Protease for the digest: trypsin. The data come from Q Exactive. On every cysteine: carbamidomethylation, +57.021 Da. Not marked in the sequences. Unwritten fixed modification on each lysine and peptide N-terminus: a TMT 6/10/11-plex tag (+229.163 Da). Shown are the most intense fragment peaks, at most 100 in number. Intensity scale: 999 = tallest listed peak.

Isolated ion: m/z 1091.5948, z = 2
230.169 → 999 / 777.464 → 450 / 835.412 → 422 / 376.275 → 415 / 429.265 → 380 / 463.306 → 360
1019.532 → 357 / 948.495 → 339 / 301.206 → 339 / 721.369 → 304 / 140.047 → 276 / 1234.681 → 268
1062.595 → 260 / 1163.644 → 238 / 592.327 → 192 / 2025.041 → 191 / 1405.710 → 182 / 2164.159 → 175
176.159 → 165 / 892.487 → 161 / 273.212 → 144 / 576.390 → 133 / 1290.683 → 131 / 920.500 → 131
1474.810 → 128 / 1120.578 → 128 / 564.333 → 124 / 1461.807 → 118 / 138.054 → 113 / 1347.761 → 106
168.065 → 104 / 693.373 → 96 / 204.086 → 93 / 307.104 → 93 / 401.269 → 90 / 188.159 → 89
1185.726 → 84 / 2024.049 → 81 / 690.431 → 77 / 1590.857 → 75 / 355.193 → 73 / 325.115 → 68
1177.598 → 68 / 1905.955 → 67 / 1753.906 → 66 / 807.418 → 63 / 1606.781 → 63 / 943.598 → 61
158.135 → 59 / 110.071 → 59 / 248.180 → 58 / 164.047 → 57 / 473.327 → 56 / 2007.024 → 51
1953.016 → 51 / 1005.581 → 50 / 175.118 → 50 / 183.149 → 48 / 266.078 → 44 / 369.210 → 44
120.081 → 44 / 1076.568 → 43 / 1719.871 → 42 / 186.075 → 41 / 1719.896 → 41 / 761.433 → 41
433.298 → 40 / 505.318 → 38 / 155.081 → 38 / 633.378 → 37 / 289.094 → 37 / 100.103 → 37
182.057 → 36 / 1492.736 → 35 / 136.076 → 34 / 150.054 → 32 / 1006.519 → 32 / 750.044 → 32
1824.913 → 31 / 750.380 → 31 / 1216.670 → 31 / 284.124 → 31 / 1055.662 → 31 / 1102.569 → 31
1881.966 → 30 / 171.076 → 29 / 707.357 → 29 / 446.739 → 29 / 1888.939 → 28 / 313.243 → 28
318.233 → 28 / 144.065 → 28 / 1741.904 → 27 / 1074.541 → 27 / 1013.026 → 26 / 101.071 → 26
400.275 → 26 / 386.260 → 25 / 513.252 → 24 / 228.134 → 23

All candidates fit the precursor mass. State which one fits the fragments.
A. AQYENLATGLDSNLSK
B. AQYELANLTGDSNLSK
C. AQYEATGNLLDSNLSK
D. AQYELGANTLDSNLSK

A, i.e. AQYENLATGLDSNLSK. Counting the matched b and y ions gives 29 for A, 21 for B, 21 for C and 22 for D.

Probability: 0.99
Marked peaks: 230.169 = tag ion; 777.464 = y5; 835.412 = b5; 376.275 = y1; 429.265 = b2; 463.306 = y2; 1019.532 = b7; 948.495 = b6; 301.206 = b1; 721.369 = b4; 1234.681 = y10; 1062.595 = y8; 1163.644 = y9; 592.327 = b3; 1405.710 = b11; 892.487 = y6; 273.212 = a1; 576.390 = y3; 1290.683 = b10; 920.500 = a6; 1120.578 = b8; 564.333 = a3; 1461.807 = y12; 1347.761 = y11; 693.373 = a4; 401.269 = a2; 690.431 = y4; 1590.857 = y13; 1177.598 = b9; 1753.906 = y14; 807.418 = a5; 1606.781 = b13; 1005.581 = y7; 1719.871 = b14; 1492.736 = b12; 136.076 = imm. Y; 1216.670 = y10-H2O; 1102.569 = b8-H2O; 1881.966 = y15; 101.071 = imm. Q; 228.134 = internal-NL